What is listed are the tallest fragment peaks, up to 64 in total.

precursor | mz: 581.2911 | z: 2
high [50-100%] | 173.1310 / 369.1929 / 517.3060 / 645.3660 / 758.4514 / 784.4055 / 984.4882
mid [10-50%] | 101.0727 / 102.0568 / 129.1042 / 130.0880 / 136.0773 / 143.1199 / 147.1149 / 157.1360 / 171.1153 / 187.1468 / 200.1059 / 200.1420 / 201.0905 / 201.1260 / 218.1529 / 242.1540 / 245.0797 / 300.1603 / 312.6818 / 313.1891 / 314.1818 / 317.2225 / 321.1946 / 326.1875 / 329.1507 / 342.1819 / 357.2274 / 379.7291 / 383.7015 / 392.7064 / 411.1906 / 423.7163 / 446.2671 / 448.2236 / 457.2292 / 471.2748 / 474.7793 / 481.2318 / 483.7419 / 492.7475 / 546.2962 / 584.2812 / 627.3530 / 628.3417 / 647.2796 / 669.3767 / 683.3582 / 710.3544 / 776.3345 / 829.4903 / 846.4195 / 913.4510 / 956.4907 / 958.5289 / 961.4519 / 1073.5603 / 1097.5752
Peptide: TVDYHEIER
Posterior probability: 0.65
Could also be: something unlisted [0.35]
Fragment annotation:
immonium E	102.0568
immonium Y	136.0773
a2	173.1310
b2	201.1260
y5 2+	342.1819
y6 2+	423.7163
y7 2+	481.2318
y4	546.2962
y5	683.3582
y6	846.4195
y7	961.4519

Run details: Sample conditions: material: bacterial cells; medium: meat simulation medium; time: exponential growth phase. The sample was digested using trypsin. Mass spectrometer Q Exactive HF-X, fragmentation HCD.